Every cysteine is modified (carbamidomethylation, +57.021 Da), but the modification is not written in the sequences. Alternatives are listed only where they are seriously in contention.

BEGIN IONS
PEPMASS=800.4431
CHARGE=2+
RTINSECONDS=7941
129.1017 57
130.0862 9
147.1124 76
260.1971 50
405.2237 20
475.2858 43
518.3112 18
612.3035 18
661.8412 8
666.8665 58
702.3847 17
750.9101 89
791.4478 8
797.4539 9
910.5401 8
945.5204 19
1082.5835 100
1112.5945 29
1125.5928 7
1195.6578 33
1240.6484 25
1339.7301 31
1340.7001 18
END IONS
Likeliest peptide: VPAHLHELLDASGLK
Confidence: 0.99
Mods: none
Chemical formula: C72H118N20O21
Precursor mass error: -4.0 ppm
Taxon: Pseudomonas putida
Observed mass: 1598.872 Da
Residues the ladder does not order: E7-D10, A11-G13
Labelled peaks: y1+ (147.1124); y2+ (260.1971); y5+ (475.2858); y9+ (945.5204); y10+ (1082.5835); y11+ (1195.6578); y12++ (666.8665); y13++ (702.3847); y14++ (750.9101); b4+ (405.2237); b5+ (518.3112); b10+ (1125.5928); b13+ (1340.7001); y1-H2O+ (129.1017); y1-NH3+ (130.0862); b13-H2O++ (661.8412); parent-H2O++ (791.4478)

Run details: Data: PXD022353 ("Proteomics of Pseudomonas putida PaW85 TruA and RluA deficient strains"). Species of origin: Pseudomonas putida KT2440. Conditions of this sample: strain: PaW85 (KT2440 isogenic); material: whole cells; genotype: wild type; medium: M9 glucose + casamino acids; time: mid-log phase. Proteins were digested with trypsin. Measured on LTQ Orbitrap XL.